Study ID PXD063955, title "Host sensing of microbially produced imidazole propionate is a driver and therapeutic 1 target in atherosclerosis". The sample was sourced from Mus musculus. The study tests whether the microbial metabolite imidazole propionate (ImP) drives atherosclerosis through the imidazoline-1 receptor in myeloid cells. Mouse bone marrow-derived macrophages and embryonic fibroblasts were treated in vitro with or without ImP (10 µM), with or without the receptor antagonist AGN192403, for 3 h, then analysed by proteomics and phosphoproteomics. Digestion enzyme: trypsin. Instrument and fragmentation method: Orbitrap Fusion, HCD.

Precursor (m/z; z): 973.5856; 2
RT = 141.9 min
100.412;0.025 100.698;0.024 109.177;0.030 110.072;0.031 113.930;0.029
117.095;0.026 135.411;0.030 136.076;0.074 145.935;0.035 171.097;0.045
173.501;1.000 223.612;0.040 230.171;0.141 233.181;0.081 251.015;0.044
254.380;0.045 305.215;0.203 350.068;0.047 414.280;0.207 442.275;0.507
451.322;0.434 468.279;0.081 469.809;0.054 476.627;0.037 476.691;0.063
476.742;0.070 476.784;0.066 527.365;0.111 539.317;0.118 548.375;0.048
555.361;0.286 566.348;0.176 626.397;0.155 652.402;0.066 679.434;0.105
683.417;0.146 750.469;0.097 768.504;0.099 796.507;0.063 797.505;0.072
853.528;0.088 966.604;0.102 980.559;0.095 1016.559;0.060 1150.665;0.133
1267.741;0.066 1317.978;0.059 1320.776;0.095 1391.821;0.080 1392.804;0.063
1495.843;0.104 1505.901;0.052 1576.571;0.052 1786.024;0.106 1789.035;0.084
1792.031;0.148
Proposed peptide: (tmtpro)-HLAGLGLTEAIDK(tmtpro)
Confidence: confident
Formula: C75[13C]14H150N18[15N]4O25; Precursor mass error: +3.7 ppm; Backbone bonds with an ion: 11 of 12; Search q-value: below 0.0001; Organism: Mus musculus; Measured neutral mass: 1945.157 Da; Stretches of unproven order: T8-E9
What each peak is: 451.322 is y1 +K(tmtpro), 566.348 is y2 +D, 679.434 is y3 +I, 750.469 is y4 +A, 980.559 is y6 +TE, 1150.665 is y8 +GL, 1320.776 is y10 +GL, 1391.821 is y11 +A, 442.275 is b1 +(tmtpro)-H, 555.361 is b2 +L, 626.397 is b3 +A, 683.417 is b4 +G, 796.507 is b5 +L, 853.528 is b6 +G, 966.604 is b7 +L, 1267.741 is b10 +TEA, 1495.843 is b12 +ID, 414.280 is a1, 527.365 is a2, 768.504 is a5, 110.072 is imm. H, 305.215 is whole tag